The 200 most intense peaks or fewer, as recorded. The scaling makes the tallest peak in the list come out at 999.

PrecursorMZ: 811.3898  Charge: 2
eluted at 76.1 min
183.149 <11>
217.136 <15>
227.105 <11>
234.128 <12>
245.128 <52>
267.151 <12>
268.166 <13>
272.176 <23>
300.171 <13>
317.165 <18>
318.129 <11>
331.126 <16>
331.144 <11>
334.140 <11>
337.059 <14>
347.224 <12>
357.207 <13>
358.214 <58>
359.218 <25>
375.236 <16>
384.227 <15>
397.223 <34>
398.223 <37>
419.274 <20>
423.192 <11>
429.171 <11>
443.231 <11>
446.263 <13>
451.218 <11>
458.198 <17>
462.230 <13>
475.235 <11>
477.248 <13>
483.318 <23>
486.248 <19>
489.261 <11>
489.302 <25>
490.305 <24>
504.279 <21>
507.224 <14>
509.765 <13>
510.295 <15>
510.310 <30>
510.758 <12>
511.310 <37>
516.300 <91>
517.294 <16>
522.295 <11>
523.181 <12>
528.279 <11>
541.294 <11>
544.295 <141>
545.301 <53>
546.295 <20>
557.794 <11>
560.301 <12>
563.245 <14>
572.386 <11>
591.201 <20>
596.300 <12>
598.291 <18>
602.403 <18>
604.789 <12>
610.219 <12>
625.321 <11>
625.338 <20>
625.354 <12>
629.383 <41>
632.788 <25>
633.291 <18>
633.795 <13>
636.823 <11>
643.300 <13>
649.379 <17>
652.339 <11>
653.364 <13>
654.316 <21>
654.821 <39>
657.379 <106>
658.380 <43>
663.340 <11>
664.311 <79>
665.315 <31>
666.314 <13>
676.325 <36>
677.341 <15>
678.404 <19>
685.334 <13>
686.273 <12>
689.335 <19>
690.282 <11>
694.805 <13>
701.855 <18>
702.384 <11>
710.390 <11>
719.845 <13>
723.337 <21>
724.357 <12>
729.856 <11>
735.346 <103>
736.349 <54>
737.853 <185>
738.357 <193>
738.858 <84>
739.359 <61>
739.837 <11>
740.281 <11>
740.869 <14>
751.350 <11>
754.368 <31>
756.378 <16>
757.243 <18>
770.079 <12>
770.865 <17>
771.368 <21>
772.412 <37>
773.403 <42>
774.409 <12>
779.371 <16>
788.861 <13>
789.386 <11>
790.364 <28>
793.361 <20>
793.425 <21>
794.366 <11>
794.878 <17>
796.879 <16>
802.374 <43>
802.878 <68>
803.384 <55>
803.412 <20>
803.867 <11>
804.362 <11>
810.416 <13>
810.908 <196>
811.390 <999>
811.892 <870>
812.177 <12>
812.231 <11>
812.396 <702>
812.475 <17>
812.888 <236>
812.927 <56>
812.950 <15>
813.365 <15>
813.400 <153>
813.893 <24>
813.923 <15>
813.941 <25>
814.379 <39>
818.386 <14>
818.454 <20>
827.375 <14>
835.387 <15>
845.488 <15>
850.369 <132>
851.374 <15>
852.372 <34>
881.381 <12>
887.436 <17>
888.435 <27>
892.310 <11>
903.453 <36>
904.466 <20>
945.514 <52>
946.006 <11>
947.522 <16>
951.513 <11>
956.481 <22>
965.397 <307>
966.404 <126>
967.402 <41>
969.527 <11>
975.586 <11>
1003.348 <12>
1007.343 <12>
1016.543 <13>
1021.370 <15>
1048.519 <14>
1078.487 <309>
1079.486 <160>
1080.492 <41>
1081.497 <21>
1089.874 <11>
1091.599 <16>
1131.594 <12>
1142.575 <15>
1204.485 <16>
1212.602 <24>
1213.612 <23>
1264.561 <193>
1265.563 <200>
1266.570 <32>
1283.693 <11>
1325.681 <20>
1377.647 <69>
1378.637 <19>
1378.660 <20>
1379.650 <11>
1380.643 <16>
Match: FPIWLDDGC[Propionamide]EVTR (confidence 0.70) / something else (confidence 0.30)
Precursor neutral mass: 1620.765 Da
Fragment assignments:
- 375.236: y3+
- 504.279: y4+
- 735.346: y6+
- 850.369: y7+
- 965.397: y8+
- 1078.487: y9+
- 1264.561: y10+
- 632.788: y10++
- 1377.647: y11+
- 689.335: y11++
- 737.853: y12++
- 245.128: b2+
- 358.214: b3+
- 544.295: b4+
- 657.379: b5+
- 772.412: b6+
- 887.436: b7+
- 217.136: a2+
- 516.300: a4+
- 629.383: a5+
- 802.374: precursor-H2O++
- 802.878: precursor-NH3++
- 811.390: precursor++
- 272.176: internal IW-CO
- 300.171: internal IW
- 397.223: internal PIW
- 510.310: internal PIWL
- 625.338: internal PIWLD
- 359.218: b3+ iso1
- 545.301: b4+ iso1
- 633.291: y10++ iso1
- 633.795: y10++ iso2
- 658.380: b5+ iso1
- 736.349: y6+ iso1
- 738.357: y12++ iso1
- 738.858: y12++ iso2
- 739.359: y12++ iso3
- 803.384: precursor-NH3++ iso1
- 811.892: precursor++ iso1
- 812.396: precursor++ iso2
- 851.374: y7+ iso1
- 966.404: y8+ iso1
- 967.402: y8+ iso2
- 1079.486: y9+ iso1
- 1080.492: y9+ iso2
- 1081.497: y9+ iso3
- 1265.563: y10+ iso1
- 1266.570: y10+ iso2
- 1378.660: y11+ iso1

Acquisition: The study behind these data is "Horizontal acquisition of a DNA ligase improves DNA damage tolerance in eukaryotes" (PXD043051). Sample: Adineta vaga. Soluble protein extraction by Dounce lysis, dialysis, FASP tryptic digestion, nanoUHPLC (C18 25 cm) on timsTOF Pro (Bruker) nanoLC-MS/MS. Proteolysis was carried out with trypsin. Analysis was carried out on timsTOF Pro.